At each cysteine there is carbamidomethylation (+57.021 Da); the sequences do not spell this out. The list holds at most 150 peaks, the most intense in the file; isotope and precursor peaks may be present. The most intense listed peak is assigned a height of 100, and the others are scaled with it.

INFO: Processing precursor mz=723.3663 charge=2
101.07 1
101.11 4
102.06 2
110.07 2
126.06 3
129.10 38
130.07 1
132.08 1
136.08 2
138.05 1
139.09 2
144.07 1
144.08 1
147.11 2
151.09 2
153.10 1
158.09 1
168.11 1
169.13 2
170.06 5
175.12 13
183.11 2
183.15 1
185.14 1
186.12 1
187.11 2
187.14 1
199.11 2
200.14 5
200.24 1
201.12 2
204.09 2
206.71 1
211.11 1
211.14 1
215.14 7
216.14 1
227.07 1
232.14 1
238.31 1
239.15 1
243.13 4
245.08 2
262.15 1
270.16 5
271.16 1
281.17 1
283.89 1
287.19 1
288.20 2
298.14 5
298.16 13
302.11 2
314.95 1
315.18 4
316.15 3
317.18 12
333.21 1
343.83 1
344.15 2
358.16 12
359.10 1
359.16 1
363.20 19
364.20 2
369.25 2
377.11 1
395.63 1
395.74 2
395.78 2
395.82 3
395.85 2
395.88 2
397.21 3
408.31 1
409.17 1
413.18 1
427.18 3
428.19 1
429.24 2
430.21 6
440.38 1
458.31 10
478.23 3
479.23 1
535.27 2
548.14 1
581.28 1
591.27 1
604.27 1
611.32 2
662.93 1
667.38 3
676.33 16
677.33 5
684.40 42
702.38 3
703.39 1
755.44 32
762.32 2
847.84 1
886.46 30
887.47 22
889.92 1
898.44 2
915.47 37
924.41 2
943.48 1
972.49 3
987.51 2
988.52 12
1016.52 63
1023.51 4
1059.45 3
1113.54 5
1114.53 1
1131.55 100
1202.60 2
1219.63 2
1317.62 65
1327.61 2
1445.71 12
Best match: KWDTCAPEAVLR (almost certain, 99%)
PTMs: only the fixed ones
Formula: C63H100N18O19S
Theoretical neutral mass: 1444.7133 Da
Precursor mass error: +3.3 ppm
Bond coverage: 10 of 11
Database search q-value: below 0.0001
Taxon: Schistosoma mansoni
Measured neutral mass: 1444.718 Da
Order not fixed by the main ion series: P7-E8
Peak assignments: 101.11 a(1), 102.06 imm(E), 158.09 y(1)-NH3, 175.12 y(1), 287.19 a(2), 288.20 y(2), 298.14 internal APE, 298.16 b(2)-NH3, 302.11 internal WD, 315.18 b(2), 359.10 internal DTC-H2O, 377.11 internal DTC, 397.21 internal PEAV, 413.18 b(3)-NH3, 430.21 b(3), 458.31 y(4), 667.38 y(6)-NH3, 684.40 y(6), 755.44 y(7), 762.32 b(6), 898.44 y(8)-NH3, 915.47 y(8), 1016.52 y(9), 1059.45 b(9), 1113.54 y(10)-H2O, 1114.53 y(10)-H2O 13C, 1131.55 y(10), 1317.62 y(11)
Probably co-isolated: IEDVTPIPTDSTR/2 at m/z 722.37, with 243.13 b(2), 358.16 b(3), 363.20 y(3), 478.23 y(4), 676.33 y(6), 886.46 y(8), 987.51 y(9)

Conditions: The specimen is from Schistosoma mansoni. Sample conditions: material: esophageal fragment; time: adult, 45 days after mouse infection. Proteins were digested with trypsin.